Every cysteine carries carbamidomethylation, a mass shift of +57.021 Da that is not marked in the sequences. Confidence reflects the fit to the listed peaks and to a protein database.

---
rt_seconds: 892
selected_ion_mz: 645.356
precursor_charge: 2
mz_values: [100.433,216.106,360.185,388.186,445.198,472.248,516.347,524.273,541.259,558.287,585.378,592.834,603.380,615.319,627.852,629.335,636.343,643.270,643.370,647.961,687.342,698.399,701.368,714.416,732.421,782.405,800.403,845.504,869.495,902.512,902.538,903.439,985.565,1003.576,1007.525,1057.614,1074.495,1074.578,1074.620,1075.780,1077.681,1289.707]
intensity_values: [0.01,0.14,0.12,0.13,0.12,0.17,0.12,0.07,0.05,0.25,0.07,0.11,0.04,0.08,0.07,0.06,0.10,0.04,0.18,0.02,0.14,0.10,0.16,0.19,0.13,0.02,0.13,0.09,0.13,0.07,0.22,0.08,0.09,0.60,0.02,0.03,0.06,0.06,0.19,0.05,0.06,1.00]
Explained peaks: 360.185 a4, 388.186 b4, 445.198 b5, 516.347 y4, 541.259 b6-NH3, 558.287 b6, 585.378 y5-H2O, 592.834 y11-H2O^2, 603.380 y5, 636.343 parent-H2O^2, 687.342 b7, 714.416 y6-H2O, 732.421 y6, 845.504 y7, 902.538 y8, 985.565 y9-H2O, 1003.576 y9, 1074.620 y10, 1289.707 parent
Rank 1: SQATGLESQLKK, 99%
Modified residues: none
Elemental formula: C54H96N16O20
Intensity explained: 67%
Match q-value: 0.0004
Protein: Radial spoke protein 17 (RSP17, Q27YT8)
Position in protein: 262-273
Residues whose order the peaks leave open: S1-Q2, Q9-K12

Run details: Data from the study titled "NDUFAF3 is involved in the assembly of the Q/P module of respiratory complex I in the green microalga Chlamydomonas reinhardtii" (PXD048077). The sample under study is from Chlamydomonas reinhardtii. The digestion used trypsin. Source instrument: Q Exactive.